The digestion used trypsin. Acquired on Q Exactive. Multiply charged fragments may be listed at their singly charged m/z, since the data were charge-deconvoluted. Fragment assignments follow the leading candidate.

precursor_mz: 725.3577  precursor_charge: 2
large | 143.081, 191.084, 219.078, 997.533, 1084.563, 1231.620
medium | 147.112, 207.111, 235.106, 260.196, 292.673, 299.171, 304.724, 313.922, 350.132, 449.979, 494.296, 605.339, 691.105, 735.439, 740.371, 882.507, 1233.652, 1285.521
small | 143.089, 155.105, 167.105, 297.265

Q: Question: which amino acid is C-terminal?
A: Lysine (K)

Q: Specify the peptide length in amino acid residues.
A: Residues: 12.

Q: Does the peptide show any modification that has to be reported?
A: Nope.

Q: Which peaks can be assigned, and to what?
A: y1 +K (147.112), y2 +L (260.196), y4 +SF (494.296), y6 +LQ (735.439), y7 +F (882.507), y8 +D (997.533), y9 +S (1084.563), b2 +SM (219.078), a2 (191.084), internal FS-CO (207.111), internal FS (235.106), internal FSD (350.132)

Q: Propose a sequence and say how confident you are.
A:
1) SMFSDFLQSFLK (very high)

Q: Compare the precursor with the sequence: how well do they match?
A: With a calculated m/z of 725.3578, the error comes to -0.1 ppm.

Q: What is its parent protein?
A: Nuclear pore complex protein Nup107 (NUP107, P57740), residues 153 to 164.

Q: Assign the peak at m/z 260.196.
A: The ion y2 accounts for m/z 260.196: the last 2 residues (LK), charge 1+.

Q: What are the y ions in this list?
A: y1, y2, y4, y6, y7, y8 and y9.